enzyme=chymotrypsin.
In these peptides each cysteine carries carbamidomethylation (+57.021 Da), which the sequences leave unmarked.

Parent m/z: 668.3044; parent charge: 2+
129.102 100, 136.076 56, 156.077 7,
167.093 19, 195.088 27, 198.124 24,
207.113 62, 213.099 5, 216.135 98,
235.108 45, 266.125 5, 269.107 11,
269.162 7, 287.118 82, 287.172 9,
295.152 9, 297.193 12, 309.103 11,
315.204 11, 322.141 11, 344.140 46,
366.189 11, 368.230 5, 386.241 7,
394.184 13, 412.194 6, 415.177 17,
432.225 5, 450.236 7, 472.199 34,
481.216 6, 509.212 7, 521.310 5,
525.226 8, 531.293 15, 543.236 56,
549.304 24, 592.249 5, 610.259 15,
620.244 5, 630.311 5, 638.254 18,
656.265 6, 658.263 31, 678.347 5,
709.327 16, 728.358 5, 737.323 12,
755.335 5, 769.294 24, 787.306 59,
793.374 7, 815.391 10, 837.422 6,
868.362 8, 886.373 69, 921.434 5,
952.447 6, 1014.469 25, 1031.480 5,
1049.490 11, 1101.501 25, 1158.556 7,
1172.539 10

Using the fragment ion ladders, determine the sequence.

Charge 2+ and m/z 668.3044 put the neutral mass of the precursor at 1334.594 Da.

y fragments, read from the C-terminus, starting with one water and one proton (19.018):
y2 287.118: +268.100 = a gap that fits H + M (order open)
y3 344.140: +57.022 = G
y4 415.177: +71.037 = A
y5 472.199: +57.022 = G
y6 543.236: +71.037 = A
y7 658.263: +115.027 = D
y8 787.306: +129.043 = E
y9 886.373: +99.067 = V
y10 1014.469: +128.096 = K
y11 1101.501: +87.032 = S
y12 1172.539: +71.038 = A
MH+ minus the last y ion: 163.06 = Y

b series, read from the N-terminus, beginning at a proton (1.007):
b2 235.108: +234.101 = a gap that fits A + Y, or F + S, or H + P (order open)
b3 322.141: +87.033 = S
b4 450.236: +128.095 = K
b5 549.304: +99.068 = V
b6 678.347: +129.043 = E
b7 793.374: +115.027 = D
b 921.434: +128.060 = a gap that fits Q, or A + G (order open)
b 1049.490: +128.056 = a gap that fits Q, or A + G (order open)
Difference between MH+ less water and the last b ion: 268.10 = a gap that fits H + M (order open)

So far the sequence reads YASKVEDAGAG[268.100 Da], with masses in place of the unread parts.

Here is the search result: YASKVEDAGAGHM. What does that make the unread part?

The gap of 268.100 is HM, calculated 268.099.
Calculated mass 1334.593 Da; observed 1334.594 Da.

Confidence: secure, 99%
Ions assigned:
* 136.076 = immonium Y
* 167.093 = int. GH-CO
* 195.088 = int. GH
* 198.124 = int. SK-H2O
* 207.113 = a2
* 216.135 = int. SK
* 235.108 = b2
* 266.125 = int. AGH
* 269.107 = y2-H2O
* 269.162 = int. ASK-H2O
* 287.118 = y2
* 287.172 = int. ASK
* 297.193 = int. SKV-H2O
* 315.204 = int. SKV
* 322.141 = b3
* 344.140 = y3
* 386.241 = int. ASKV
* 415.177 = y4
* 432.225 = b4-H2O
* 450.236 = b4
* 472.199 = y5
* 521.310 = a5
* 531.293 = b5-H2O
* 543.236 = y6
* 549.304 = b5
* 658.263 = y7
* 678.347 = b6
* 769.294 = y8-H2O
* 787.306 = y8
* 793.374 = b7
* 868.362 = y9-H2O
* 886.373 = y9
* 921.434 = b9
* 1014.469 = y10
* 1031.480 = b11-H2O
* 1049.490 = b11
* 1101.501 = y11
* 1172.539 = y12